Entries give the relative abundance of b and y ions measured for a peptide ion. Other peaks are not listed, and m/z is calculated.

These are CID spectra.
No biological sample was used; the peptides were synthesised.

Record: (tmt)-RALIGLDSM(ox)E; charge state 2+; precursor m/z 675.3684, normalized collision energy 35
(295.096, 2) <y(2)>
(370.753, 2) <b(5)++>
(382.128, 3) <y(3)>
(386.271, 3) <b(1)>
(427.295, 4) <b(6)++>
(457.308, 2) <b(2)>
(484.808, 100) <b(7)++>
(497.155, 2) <y(4)>
(528.324, 15) <b(8)++>
(570.393, 12) <b(3)>
(601.842, 16) <b(9)++>
(610.239, 11) <y(5)>
(667.260, 10) <y(6)>
(683.477, 7) <b(4)>
(740.498, 2) <b(5)>
(780.344, 2) <y(7)>
(853.582, 5) <b(6)>
(968.609, 10) <b(7)>
(1055.641, 2) <b(8)>

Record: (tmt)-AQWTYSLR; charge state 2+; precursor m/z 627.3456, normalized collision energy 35
(175.119, 1) <y(1)>
(288.203, 8) <y(2)>
(301.207, 54) <b(1)>
(375.235, 16) <y(3)>
(429.266, 64) <b(2)>
(538.298, 26) <y(4)>
(615.345, 54) <b(3)>
(639.346, 33) <y(5)>
(716.393, 82) <b(4)>
(825.425, 62) <y(6)>
(879.456, 79) <b(5)>
(953.484, 75) <y(7)>
(966.488, 100) <b(6)>
(1079.572, 51) <b(7)>

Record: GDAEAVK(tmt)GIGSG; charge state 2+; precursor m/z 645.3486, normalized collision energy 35
(220.093, 1) <y(3)>
(244.093, 1) <b(3)>
(333.177, 1) <y(4)>
(373.135, 2) <b(4)>
(390.198, 10) <y(5)>
(444.173, 3) <b(5)>
(450.753, 4) <b(7)++>
(459.285, 3) <y(8)++>
(479.264, 11) <b(8)++>
(523.806, 3) <y(9)++>
(535.806, 100) <b(9)++>
(543.241, 10) <b(6)>
(559.324, 7) <y(10)++>
(564.317, 33) <b(10)++>
(607.833, 39) <b(11)++>
(616.838, 2) <y(11)++>
(747.456, 15) <y(6)>
(846.525, 5) <y(7)>
(900.499, 27) <b(7)>
(917.562, 3) <y(8)>
(957.520, 6) <b(8)>
(1070.604, 5) <b(9)>

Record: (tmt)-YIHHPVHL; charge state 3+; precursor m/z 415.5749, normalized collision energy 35
(132.102, 6) <y(1)>
(233.145, 2) <y(4)++>
(269.161, 28) <y(2)>
(301.674, 89) <y(5)++>
(322.192, 20) <b(3)++>
(368.229, 14) <y(3)>
(370.204, 8) <y(6)++>
(390.721, 94) <b(4)++>
(393.234, 11) <b(1)>
(426.746, 1) <y(7)++>
(439.248, 4) <b(5)++>
(465.282, 98) <y(4)>
(488.782, 49) <b(6)++>
(506.318, 20) <b(2)>
(557.311, 100) <b(7)++>
(602.341, 9) <y(5)>
(643.377, 100) <b(3)>
(780.435, 7) <b(4)>

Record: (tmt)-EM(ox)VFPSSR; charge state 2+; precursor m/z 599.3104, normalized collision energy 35
(175.119, 9) <y(1)>
(262.151, 7) <y(2)>
(359.213, 46) <b(1)>
(446.236, 42) <y(4)>
(506.248, 21) <b(2)>
(593.304, 16) <y(5)>
(605.317, 17) <b(3)>
(692.373, 16) <y(6)>
(752.385, 100) <b(4)>
(839.408, 26) <y(7)>
(849.438, 2) <b(5)>
(936.470, 11) <b(6)>
(1023.502, 17) <b(7)>

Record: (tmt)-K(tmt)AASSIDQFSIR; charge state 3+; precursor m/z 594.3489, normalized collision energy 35
(175.119, 2) <y(1)>
(294.218, 9) <b(1)++>
(329.736, 11) <b(2)++>
(365.255, 18) <b(3)++>
(408.771, 11) <b(4)++>
(452.287, 25) <b(5)++>
(508.829, 11) <b(6)++>
(522.303, 7) <y(4)>
(566.342, 100) <b(7)++>
(630.372, 25) <b(8)++>
(650.362, 70) <y(5)>
(703.906, 11) <b(9)++>
(729.502, 5) <b(3)>
(747.422, 11) <b(10)++>
(765.389, 11) <y(6)>
(803.964, 9) <b(11)++>
(878.473, 5) <y(7)>
(965.505, 5) <y(8)>
(1052.537, 9) <y(9)>
(1123.574, 5) <y(10)>
(1194.611, 5) <y(11)>

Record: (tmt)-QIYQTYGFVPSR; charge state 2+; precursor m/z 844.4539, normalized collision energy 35
(331.685, 2) <y(6)++>
(358.229, 60) <b(1)>
(359.204, 40) <y(3)>
(458.272, 16) <y(4)>
(463.740, 2) <y(8)++>
(471.313, 39) <b(2)>
(605.341, 7) <y(5)>
(634.376, 29) <b(3)>
(662.362, 28) <y(6)>
(762.435, 36) <b(4)>
(825.425, 32) <y(7)>
(863.482, 17) <b(5)>
(926.473, 32) <y(8)>
(1026.546, 19) <b(6)>
(1054.532, 35) <y(9)>
(1083.567, 20) <b(7)>
(1217.595, 89) <y(10)>
(1230.636, 43) <b(8)>
(1329.704, 74) <b(9)>
(1330.679, 100) <y(11)>
(1513.789, 5) <b(11)>

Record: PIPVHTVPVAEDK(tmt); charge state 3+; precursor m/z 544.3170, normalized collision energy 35
(211.144, 9) <b(2)>
(272.666, 1) <b(5)++>
(310.676, 3) <y(3)++>
(323.190, 2) <b(6)++>
(346.195, 5) <y(4)++>
(372.724, 5) <b(7)++>
(376.276, 13) <y(1)>
(407.265, 2) <b(4)>
(421.250, 3) <b(8)++>
(444.255, 74) <y(6)++>
(470.784, 17) <b(9)++>
(491.303, 21) <y(2)>
(493.790, 5) <y(7)++>
(506.303, 21) <b(10)++>
(570.824, 11) <b(11)++>
(612.843, 2) <y(9)++>
(620.345, 16) <y(3)>
(628.338, 9) <b(12)++>
(645.372, 3) <b(6)>
(662.377, 3) <y(10)++>
(691.382, 10) <y(4)>
(710.904, 100) <y(11)++>
(744.440, 19) <b(7)>
(767.446, 2) <y(12)++>
(790.451, 1) <y(5)>
(887.504, 8) <y(6)>
(940.561, 3) <b(9)>
(1011.599, 2) <b(10)>

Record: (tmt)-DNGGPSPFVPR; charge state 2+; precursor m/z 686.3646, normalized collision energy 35
(272.172, 29) <y(2)>
(345.197, 54) <b(1)>
(371.240, 13) <y(3)>
(400.227, 2) <y(7)++>
(428.737, 1) <y(8)++>
(457.248, 1) <y(9)++>
(459.240, 25) <b(2)>
(514.270, 4) <y(10)++>
(516.262, 25) <b(3)>
(518.309, 5) <y(4)>
(573.283, 55) <b(4)>
(615.361, 49) <y(5)>
(670.336, 8) <b(5)>
(702.393, 6) <y(6)>
(757.368, 82) <b(6)>
(799.446, 46) <y(7)>
(854.421, 4) <b(7)>
(856.468, 29) <y(8)>
(913.489, 46) <y(9)>
(1001.489, 75) <b(8)>
(1027.532, 94) <y(10)>
(1100.557, 100) <b(9)>
(1197.610, 13) <b(10)>

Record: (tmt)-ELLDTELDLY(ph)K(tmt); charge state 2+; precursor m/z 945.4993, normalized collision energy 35
(359.213, 19) <b(1)>
(376.276, 37) <y(1)>
(472.297, 21) <b(2)>
(480.754, 2) <y(5)++>
(545.275, 1) <y(6)++>
(585.381, 22) <b(3)>
(595.799, 1) <y(7)++>
(619.305, 23) <y(2)>
(653.312, 5) <y(8)++>
(700.408, 100) <b(4)>
(709.854, 2) <y(9)++>
(732.389, 83) <y(3)>
(766.397, 2) <y(10)++>
(801.456, 14) <b(5)>
(847.416, 40) <y(4)>
(930.498, 55) <b(6)>
(960.500, 29) <y(5)>
(1043.582, 29) <b(7)>
(1089.543, 5) <y(6)>
(1158.609, 59) <b(8)>
(1190.591, 63) <y(7)>
(1271.693, 16) <b(9)>
(1305.618, 14) <y(8)>
(1418.702, 11) <y(9)>
(1514.723, 18) <b(10)>
(1531.786, 7) <y(10)>

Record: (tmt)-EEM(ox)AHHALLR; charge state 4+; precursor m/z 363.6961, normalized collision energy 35
(175.119, 4) <y(1)>
(236.666, 13) <y(4)++>
(273.165, 4) <y(7)+++>
(288.203, 65) <y(2)>
(305.195, 17) <y(5)++>
(322.176, 30) <y(8)+++>
(327.487, 9) <b(6)+++>
(351.166, 9) <b(7)+++>
(373.725, 48) <y(6)++>
(401.287, 26) <y(3)>
(409.243, 100) <y(7)++>
(472.324, 17) <y(4)>
(482.761, 26) <y(8)++>
(488.255, 35) <b(2)>
(490.727, 43) <b(6)++>
(526.245, 22) <b(7)++>
(609.383, 13) <y(5)>
(635.291, 4) <b(3)>